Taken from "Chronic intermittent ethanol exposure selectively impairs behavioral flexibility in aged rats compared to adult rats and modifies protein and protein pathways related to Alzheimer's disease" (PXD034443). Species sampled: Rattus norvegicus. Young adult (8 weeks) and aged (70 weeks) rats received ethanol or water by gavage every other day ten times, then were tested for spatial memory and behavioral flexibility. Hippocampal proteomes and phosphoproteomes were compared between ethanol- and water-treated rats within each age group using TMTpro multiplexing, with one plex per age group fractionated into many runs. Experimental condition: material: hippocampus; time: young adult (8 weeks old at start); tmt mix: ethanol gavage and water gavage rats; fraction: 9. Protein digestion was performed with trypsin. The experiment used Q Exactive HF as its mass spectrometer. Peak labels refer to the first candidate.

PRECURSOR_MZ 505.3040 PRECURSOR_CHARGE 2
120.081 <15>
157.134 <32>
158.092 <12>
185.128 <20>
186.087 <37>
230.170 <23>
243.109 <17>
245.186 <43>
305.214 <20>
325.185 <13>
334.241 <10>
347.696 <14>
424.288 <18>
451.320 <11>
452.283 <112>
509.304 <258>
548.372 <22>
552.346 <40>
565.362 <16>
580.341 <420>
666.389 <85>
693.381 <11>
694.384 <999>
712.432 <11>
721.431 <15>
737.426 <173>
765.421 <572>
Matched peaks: 120.081 (immonium F) | 157.134 (int AI-CO) | 158.092 (int AN-CO) | 185.128 (int AI) | 186.087 (int AN) | 243.109 (int GAN) | 245.186 (y2) | 305.214 (intact tag) | 424.288 (a1) | 452.283 (b1) | 509.304 (b2) | 552.346 (a3) | 580.341 (b3) | 666.389 (a4) | 694.384 (b4) | 737.426 (a5) | 765.421 (b5)
Likeliest peptide: (+304.21)-FGANAIL [95%]
Monoisotopic mass: 1008.5929 Da
Mass error: +0.6 ppm
Explained intensity: 95%
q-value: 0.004
Termini: one end was not made by the enzyme
Residues whose order the peaks leave open: none